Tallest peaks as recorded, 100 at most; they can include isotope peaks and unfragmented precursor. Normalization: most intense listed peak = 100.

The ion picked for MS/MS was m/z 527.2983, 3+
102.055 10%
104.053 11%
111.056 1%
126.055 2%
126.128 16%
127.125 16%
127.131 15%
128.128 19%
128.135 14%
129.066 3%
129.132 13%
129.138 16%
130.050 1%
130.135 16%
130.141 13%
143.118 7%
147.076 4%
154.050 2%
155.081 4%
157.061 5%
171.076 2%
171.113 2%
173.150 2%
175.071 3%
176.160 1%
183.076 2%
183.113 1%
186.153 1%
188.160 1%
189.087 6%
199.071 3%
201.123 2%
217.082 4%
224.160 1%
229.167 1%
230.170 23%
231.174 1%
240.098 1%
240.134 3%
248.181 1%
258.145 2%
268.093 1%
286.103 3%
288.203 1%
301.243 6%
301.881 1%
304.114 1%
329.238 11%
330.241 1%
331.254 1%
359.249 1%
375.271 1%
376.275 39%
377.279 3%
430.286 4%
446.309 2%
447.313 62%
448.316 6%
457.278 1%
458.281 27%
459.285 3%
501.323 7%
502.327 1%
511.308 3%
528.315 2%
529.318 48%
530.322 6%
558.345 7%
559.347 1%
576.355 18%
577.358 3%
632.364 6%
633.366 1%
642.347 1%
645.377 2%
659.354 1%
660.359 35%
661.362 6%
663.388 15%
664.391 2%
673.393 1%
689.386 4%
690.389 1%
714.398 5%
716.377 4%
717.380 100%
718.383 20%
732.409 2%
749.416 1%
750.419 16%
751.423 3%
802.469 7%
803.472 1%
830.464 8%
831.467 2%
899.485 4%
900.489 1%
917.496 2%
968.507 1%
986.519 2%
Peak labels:
mz,ion
376.28,y1
447.31,y2
224.16,y2 2+
576.36,y3
663.39,y4
750.42,y5
329.24,b1
458.28,b2
529.32,b3
660.36,b4
717.38,b5
830.46,b6
917.50,b7
359.25,y1-NH3
558.35,y3-H2O
645.38,y4-H2O
732.41,y5-H2O
511.31,b3-H2O
642.35,b4-H2O
899.49,b7-H2O
986.52,b8-H2O
301.24,a1
430.29,a2
501.32,a3
632.36,a4
689.39,a5
802.47,a6
143.12,int GI-CO
147.08,int SS-CO
157.06,int SS-H2O
171.11,int GI
175.07,int SS
183.11,int IS-H2O
189.09,int SE-CO
199.07,int SE-H2O
201.12,int IS
217.08,int SE
240.13,int GIS-H2O
258.15,int GIS
286.10,int SSE-H2O
304.11,int SSE
102.06,immonium E
104.05,immonium M
230.17,cleaved tag
126.13,reporter
127.13,reporter
127.13,reporter
128.13,reporter
128.14,reporter
129.13,reporter
129.14,reporter
130.14,reporter
130.14,reporter
231.17,cleaved tag iso1
330.24,b1 iso1
377.28,y1 iso1
448.32,y2 iso1
459.29,b2 iso1
502.33,a3 iso1
530.32,b3 iso1
559.35,y3-H2O iso1
577.36,y3 iso1
633.37,a4 iso1
661.36,b4 iso1
664.39,y4 iso1
690.39,a5 iso1
718.38,b5 iso1
751.42,y5 iso1
803.47,a6 iso1
831.47,b6 iso1
900.49,b7-H2O iso1
Match: [TMT6plex]-VEAMGISSEAK[TMT6plex]
Chance of being right: 0.99
Alternatives: none close
Formula: C62[13C]8H120N14[15N]2O22S | Calculated mass: 1578.8693 Da | Precursor error: +2.4 ppm | Intensity explained: 94% | Bonds covered: 10 of 10 | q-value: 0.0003 | Protein match: Titin (Ttn, A2ASS6) | Precursor neutral mass: 1578.873 Da

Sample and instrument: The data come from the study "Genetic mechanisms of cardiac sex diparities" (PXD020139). The analysed material came from Mus musculus. The sample: material: heart; mixed conditions: sexes and strains or genotypes in one TMT set; fraction: 3. The enzyme used for digestion was trypsin. Precursors were fragmented using HCD; instrument: Q Exactive HF.